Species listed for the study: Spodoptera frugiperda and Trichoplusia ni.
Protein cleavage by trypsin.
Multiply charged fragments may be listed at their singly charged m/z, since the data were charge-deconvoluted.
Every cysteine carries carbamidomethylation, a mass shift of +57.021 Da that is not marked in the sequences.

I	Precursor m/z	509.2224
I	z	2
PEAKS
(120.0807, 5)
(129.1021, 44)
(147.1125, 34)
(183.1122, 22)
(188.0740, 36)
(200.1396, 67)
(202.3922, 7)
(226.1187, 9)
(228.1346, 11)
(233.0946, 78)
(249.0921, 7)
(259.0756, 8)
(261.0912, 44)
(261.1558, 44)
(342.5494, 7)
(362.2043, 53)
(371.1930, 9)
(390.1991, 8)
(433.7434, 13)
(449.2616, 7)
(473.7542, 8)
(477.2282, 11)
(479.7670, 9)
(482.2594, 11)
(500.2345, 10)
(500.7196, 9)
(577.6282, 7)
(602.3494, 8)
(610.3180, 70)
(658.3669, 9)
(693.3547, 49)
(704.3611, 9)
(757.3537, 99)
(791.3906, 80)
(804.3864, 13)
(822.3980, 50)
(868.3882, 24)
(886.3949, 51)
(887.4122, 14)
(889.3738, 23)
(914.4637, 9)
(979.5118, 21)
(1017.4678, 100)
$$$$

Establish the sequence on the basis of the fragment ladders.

The precursor's neutral mass is 1016.430 Da, given m/z 509.2224 and charge 2+.

y ions read from the C-terminal end; the starting point is water plus a proton (19.018):
y1 147.1125: +128.0947 = K
y2 261.1558: +114.0433 = N
y3 362.2043: +101.0485 = T
y5 610.3180: +248.1137 = a gap that fits F + T (order open)
y6 757.3537: +147.0357 = M(+15.99)
y7 886.3949: +129.0412 = E
Delta mass, final y ion to intact peptide (MH+): 131.04 = M

These singly charged ions give only part of the sequence: MEM(+15.99)[gap 248.1137]TNK.

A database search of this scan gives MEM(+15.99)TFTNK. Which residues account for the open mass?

The gap of 248.1137 is TF, calculated 248.116.
Calculated mass 1016.431 Da; observed 1016.430 Da.

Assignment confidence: secure
Annotation: 757.35 [y6], 233.09 [a2], 610.32 [y5], 362.20 [y3], 886.39 [y7], 822.40 [y7-CH4SO], 693.35 [y6-CH4SO], 129.10 [y1-H2O], 261.09 [b2], 261.16 [y2], 147.11 [y1], 868.39 [y7-H2O], 249.09 [int(M(+15.99)T)], 120.08 [immonium F]